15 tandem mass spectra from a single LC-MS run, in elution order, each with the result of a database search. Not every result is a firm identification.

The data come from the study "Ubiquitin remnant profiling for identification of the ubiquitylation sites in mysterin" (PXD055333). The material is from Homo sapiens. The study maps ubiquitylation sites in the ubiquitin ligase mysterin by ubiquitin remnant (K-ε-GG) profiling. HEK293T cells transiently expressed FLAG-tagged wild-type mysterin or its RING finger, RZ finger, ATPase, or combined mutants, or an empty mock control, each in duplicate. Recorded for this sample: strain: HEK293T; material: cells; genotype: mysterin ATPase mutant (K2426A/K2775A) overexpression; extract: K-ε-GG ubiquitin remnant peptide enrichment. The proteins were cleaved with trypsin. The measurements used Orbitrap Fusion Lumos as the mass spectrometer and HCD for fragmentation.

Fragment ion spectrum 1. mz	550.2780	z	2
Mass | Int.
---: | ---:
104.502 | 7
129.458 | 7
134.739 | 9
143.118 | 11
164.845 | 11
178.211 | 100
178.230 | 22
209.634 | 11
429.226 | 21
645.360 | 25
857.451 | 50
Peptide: GANPDLK(gg)DR (confidence 90%)
Peak assignments: 429.226 y6^2, 645.360 y4, 857.451 y6

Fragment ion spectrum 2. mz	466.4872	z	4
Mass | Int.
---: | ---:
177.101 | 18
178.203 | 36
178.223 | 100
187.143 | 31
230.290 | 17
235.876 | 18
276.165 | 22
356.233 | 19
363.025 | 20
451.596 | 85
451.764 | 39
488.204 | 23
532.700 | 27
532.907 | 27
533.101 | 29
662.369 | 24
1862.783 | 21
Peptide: KDEDPENK(gg)IEFKTR (confidence 30%); alternatively K(gg)DEDPENKIEFKTR (confidence 15%); alternatively KDEDPENKIEFK(gg)TR (confidence 15%)
The fragments leave the site open.
Peak assignments, taking the likeliest candidate: 276.165 y2, 488.204 b4, 662.369 y5-18

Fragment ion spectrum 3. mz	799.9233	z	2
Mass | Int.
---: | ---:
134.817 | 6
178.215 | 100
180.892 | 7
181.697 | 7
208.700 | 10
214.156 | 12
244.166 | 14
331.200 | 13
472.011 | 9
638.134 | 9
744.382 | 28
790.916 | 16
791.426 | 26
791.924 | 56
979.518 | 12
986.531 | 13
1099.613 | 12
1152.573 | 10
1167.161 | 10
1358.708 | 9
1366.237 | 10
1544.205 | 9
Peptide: QIEELK(gg)GQEVSPK (confidence 90%)
Peak assignments: 214.156 a2, 244.166 y2, 331.200 y3, 744.382 y7, 790.916 precursor-18^2, 986.531 y8, 1099.613 y9

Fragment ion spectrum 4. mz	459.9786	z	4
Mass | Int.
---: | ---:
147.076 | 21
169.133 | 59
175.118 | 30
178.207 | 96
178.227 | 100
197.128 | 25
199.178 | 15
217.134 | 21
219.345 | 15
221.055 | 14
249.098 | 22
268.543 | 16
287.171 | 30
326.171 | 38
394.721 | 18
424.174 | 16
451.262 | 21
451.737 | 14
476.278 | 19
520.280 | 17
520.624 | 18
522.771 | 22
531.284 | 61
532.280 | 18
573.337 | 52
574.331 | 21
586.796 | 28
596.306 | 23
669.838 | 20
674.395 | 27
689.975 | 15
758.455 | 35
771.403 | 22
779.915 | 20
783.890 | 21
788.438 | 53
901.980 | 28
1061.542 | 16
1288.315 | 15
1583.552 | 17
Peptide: SSPVEFEC(cam)INEK(gg)KR (confidence 50%); alternatively SSPVEFEC(cam)INEKK(gg)R (confidence 40%)
The fragments leave the site open.
Peak assignments, taking the likeliest candidate: 147.076 a2, 175.118 y1, 326.171 int. PVE, 394.721 y5^2, 451.262 y6^2, 522.771 y7-17^2, 531.284 y7^2, 586.796 y8-18^2, 674.395 y4, 771.403 y5-17, 788.438 y5, 1061.542 y7

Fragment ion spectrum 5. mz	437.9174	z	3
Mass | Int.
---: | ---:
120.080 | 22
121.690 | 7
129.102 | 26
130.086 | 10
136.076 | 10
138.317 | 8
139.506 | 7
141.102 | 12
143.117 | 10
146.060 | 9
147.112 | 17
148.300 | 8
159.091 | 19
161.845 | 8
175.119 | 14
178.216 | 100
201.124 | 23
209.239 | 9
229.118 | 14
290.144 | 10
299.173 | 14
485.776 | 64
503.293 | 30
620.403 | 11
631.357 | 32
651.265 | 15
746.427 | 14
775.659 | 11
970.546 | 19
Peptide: LDIPK(gg)QSIQR (confidence 99%)
Peak assignments: 175.119 y1, 201.124 a2, 229.118 b2, 485.776 y7^2, 503.293 y4, 631.357 y5, 970.546 y7

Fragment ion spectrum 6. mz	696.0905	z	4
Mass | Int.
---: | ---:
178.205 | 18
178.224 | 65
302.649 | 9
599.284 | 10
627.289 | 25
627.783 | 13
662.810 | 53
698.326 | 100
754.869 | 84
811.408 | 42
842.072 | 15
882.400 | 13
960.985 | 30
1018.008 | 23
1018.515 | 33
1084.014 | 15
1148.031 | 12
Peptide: SGLGTAEMNGK(gg)LIAAGGYNREEC(cam)LR (confidence 90%)
Peak assignments: 627.289 y10^2, 662.810 y11^2, 698.326 y12^2, 754.869 y13^2, 811.408 y14^2, 842.072 y22^3, 960.985 y16^2, 1018.008 y17^2, 1018.515 y17^2+i

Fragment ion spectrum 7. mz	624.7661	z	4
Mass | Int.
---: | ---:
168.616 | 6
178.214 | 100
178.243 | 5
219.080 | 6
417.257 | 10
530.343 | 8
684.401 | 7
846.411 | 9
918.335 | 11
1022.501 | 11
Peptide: SPC(cam)GDC(cam)EGFDVHIMDDMIK(gg)R (confidence 60%)
Peak assignments: 417.257 y2, 530.343 y3, 918.335 b16^2

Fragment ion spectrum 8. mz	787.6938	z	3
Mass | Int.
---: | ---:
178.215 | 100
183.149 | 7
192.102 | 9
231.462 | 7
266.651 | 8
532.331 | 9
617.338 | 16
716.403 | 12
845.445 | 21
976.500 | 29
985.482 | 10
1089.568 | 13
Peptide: YTSEDNASFQEIMEVAK(gg)ER (confidence 90%)
Peak assignments: 617.338 y4, 716.403 y5, 845.445 y6, 1089.568 y8

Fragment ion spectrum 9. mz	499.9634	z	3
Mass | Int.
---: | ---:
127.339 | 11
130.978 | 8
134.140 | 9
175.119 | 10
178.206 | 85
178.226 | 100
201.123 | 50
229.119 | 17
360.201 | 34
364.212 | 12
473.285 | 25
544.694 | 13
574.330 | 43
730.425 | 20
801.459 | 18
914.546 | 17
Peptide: DLIK(gg)LAGVTLGQR (confidence 99%)
Peak assignments: 175.119 y1, 201.123 a2, 229.119 b2, 360.201 y3, 473.285 y4, 574.330 y5, 730.425 y7, 801.459 y8, 914.546 y9

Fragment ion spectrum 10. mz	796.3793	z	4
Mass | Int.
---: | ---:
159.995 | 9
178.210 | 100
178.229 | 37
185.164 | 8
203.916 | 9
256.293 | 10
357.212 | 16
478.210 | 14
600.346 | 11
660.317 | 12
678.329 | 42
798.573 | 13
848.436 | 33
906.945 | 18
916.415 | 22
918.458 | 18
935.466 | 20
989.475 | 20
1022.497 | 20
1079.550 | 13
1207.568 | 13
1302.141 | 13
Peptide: KVEPWK(gg)EQFFESYYGQSSGLSLEDSK (confidence 90%)
Peak assignments: 357.212 b3, 478.210 y4, 660.317 y6-18, 678.329 y6, 848.436 y8, 935.466 y9, 1022.497 y10, 1207.568 y12

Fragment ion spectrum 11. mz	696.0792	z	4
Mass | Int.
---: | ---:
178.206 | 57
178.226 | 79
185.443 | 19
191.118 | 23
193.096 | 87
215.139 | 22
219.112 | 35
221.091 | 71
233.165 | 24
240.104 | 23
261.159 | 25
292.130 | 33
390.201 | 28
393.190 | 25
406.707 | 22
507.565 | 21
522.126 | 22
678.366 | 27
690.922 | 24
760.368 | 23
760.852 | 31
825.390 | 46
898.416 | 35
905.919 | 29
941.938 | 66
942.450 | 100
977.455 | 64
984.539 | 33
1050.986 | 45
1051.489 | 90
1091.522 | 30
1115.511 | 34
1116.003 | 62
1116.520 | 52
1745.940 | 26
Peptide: GYAFIEFASFEDAK(gg)EALNSC(cam)NKR (confidence 80%); alternatively GYAFIEFASFEDAKEALNSC(cam)NK(gg)R (confidence 5%)
The fragments leave the site open.
Peak assignments, taking the likeliest candidate: 193.096 a2, 221.091 b2, 292.130 b3, 390.201 int. FIE, 760.368 y12^2, 898.416 y14^2, 941.938 y15^2, 977.455 y16^2, 1050.986 y17^2, 1051.489 y17^2+i, 1091.522 y9, 1115.511 y18^2, 1116.003 y18^2+i

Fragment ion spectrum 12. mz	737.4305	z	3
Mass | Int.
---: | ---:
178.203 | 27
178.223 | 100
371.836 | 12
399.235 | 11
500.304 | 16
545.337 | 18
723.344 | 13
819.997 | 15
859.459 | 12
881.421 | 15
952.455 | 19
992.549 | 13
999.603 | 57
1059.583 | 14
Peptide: LLDMVGK(gg)VQIPIMLVGNKK (confidence 60%)
Peak assignments: 399.235 int. VGK(gg), 500.304 y9^2, 545.337 y5, 819.997 y14^2, 992.549 y17^2, 999.603 y9

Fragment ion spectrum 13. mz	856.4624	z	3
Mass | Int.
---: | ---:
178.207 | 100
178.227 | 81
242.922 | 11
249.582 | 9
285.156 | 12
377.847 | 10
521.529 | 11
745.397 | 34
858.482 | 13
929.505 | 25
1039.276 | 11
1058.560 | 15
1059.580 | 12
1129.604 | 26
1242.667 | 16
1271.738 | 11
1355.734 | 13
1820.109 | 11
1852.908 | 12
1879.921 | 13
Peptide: VANLC(cam)GINQK(gg)LLAEALNQVTQR (confidence 90%)
Peak assignments: 285.156 b3, 745.397 y6, 858.482 y7, 1058.560 y9, 1129.604 y10

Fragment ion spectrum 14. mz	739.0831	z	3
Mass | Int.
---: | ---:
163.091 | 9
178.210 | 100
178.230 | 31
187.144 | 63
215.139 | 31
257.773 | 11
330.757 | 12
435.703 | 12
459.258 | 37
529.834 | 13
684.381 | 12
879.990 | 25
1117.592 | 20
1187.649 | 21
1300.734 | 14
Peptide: TLIEPFTLLASK(gg)LSQPQSK (confidence 90%)
Peak assignments: 187.144 a2, 215.139 b2, 459.258 y4, 879.990 y15^2, 1187.649 y10, 1300.734 y11

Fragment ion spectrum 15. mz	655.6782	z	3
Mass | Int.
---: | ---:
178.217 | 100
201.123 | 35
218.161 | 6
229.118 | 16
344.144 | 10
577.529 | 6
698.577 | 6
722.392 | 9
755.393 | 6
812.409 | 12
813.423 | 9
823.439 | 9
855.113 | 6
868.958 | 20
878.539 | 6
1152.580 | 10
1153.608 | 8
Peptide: DLLDDLKSELTGK(gg)FEK (confidence 85%)
Peak assignments: 201.123 a2, 229.118 b2, 344.144 int. LDD, 722.392 y5, 812.409 y13^2, 813.423 b7, 823.439 y6, 868.958 y14^2, 1152.580 y9